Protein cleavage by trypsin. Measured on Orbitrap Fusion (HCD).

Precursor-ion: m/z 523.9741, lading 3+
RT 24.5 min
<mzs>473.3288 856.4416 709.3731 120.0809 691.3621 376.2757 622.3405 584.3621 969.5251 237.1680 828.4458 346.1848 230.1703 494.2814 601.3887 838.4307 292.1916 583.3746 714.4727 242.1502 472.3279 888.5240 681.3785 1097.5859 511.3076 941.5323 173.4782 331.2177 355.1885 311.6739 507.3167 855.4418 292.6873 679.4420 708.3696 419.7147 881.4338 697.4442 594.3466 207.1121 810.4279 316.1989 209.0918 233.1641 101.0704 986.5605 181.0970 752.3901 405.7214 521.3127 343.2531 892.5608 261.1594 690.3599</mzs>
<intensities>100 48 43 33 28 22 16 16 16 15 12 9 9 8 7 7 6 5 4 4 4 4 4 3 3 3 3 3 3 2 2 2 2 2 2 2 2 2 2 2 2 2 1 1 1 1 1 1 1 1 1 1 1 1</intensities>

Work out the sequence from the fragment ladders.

A precursor at m/z 523.9741 with charge 3+ means a neutral mass of 1568.900 Da.

y series | from C-terminus | start H2O + H+ (19.018):
y1 376.2757: +357.2579 = K(+229.16)
y2 473.3288: +97.0531 = P
y3 601.3887: +128.0599 = Q
y4 714.4727: +113.0840 = L/I
Going from the last y ion to the whole peptide (MH+): 855.44 = an open gap

b series, reading in from the N-terminus, initial value a proton (1.007):
b1 331.2177: +330.2104 = T with the terminal +229.16
b2 494.2814: +163.0637 = Y
b3 622.3405: +128.0591 = Q
b4 709.3731: +87.0326 = S
b5 856.4416: +147.0685 = F
b6 969.5251: +113.0835 = L/I
b7 1097.5859: +128.0608 = Q
Gap from the last b ion to MH+ - H2O: 454.31 = a mass that would fit K(+229.16) + P

Result: [TMT6plex]-TYQSFLQPK[TMT6plex], 1568.897 Da (calculated). The steps do not tell L from I, so the letters chosen there are not shown by the ladders.

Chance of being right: 99%
Peak labels: 101.07 imm. Q | 120.08 imm. F | 230.17 intact tag | 233.16 int(FL-CO) | 237.17 y2²⁺ | 242.15 int(LQ) | 261.16 int(FL) | 292.69 y3-NH3²⁺ | 331.22 b1 | 376.28 y1 | 473.33 y2 | 494.28 b2 | 583.37 y3-H2O | 584.36 y3-NH3 | 594.35 a3 | 601.39 y3 | 622.34 b3 | 681.38 a4 | 691.36 b4-H2O | 697.44 y4-NH3 | 709.37 b4 | 714.47 y4 | 828.45 a5 | 838.43 b5-H2O | 856.44 b5 | 941.53 a6 | 969.53 b6 | 1097.59 b7